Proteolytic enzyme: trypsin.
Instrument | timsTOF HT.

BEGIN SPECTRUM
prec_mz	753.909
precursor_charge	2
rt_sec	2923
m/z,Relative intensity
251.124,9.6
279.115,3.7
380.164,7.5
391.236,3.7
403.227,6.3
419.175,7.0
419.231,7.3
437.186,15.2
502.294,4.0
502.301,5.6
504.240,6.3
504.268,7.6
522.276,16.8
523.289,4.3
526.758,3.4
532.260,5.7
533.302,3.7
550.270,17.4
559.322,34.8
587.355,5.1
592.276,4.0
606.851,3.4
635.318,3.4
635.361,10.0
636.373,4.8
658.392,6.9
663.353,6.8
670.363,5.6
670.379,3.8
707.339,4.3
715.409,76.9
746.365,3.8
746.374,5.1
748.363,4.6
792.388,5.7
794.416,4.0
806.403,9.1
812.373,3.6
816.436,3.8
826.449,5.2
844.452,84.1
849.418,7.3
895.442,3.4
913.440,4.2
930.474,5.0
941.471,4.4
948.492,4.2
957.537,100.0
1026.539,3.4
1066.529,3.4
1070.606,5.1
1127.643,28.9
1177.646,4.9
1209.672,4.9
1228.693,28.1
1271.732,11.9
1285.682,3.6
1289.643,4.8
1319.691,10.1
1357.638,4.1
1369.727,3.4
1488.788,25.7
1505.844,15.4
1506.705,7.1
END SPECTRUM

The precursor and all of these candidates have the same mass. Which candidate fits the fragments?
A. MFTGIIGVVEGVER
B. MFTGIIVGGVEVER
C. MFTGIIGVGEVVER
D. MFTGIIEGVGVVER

It is D, MFTGIIEGVGVVER.

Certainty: very strong
Annotated peaks: a2 = 251.12, b2 = 279.12, b3 = 380.16, y3 = 403.23, b4-18 = 419.18, int(FTGI) = 419.23, b4 = 437.19, y4 = 502.30, a5 = 522.28, b5-18 = 532.26, b5 = 550.27, y5 = 559.32, a6 = 635.36, y6 = 658.39, b6 = 663.35, y7 = 715.41, b7 = 792.39, y8-18 = 826.45, y8 = 844.45, b8 = 849.42, b9-18 = 930.47, b9 = 948.49, y9 = 957.54, y10 = 1070.61, y11 = 1127.64, y12 = 1228.69